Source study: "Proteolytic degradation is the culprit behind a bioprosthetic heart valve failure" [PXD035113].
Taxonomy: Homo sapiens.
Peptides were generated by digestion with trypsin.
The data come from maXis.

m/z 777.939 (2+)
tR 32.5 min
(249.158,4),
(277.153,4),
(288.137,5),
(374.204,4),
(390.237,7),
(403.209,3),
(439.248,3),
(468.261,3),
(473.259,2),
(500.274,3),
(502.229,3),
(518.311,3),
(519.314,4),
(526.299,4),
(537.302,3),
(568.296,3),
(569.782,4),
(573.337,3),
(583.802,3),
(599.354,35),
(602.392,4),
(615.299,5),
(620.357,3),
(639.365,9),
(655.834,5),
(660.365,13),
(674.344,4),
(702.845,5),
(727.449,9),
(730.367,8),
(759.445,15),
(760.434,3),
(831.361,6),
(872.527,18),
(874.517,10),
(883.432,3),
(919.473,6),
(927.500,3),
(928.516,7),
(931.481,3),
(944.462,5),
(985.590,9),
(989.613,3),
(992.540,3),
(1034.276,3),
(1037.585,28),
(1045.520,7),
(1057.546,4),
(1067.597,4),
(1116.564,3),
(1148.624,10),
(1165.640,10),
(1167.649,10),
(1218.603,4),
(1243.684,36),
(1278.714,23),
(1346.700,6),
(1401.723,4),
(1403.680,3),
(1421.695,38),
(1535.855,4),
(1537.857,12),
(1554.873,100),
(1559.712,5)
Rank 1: YLLQYFKPVIDR 99%
Mods: none | Chemical formula: C76H115N17O18 | Monoisotopic mass: 1553.8606 Da | Bonds covered: 6 of 11 | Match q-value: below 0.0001 | Species: Homo sapiens | Neutral mass: 1553.863 Da
Annotation:
599.354 → y5
727.449 → y6
874.517 → y7
1037.585 → y8
1165.640 → y9
1278.714 → y10
277.153 → b2
390.237 → b3
1148.624 → y9-NH3
249.158 → a2
1554.873 → precursor